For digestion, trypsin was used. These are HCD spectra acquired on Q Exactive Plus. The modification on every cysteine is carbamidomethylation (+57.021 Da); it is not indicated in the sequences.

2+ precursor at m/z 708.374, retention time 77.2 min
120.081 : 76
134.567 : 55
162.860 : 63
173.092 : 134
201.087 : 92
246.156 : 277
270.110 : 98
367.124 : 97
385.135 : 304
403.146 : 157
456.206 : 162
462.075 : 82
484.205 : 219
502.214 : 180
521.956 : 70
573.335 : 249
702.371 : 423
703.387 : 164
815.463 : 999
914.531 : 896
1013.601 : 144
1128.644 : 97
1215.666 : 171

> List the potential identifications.
EASDVVLEVLDAR
Confidence: very strong, 99%

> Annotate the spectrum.
a2 at 173.09, b2 at 201.09, y2 at 246.16, b3-H2O at 270.11, b4-H2O at 385.14, b4 at 403.15, b5-H2O at 484.21, b5 at 502.21, y5 at 573.34, y7 at 815.46, y8 at 914.53, y9 at 1013.60, y11 at 1215.67

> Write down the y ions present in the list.
y2, y5, y7, y8, y9 and y11.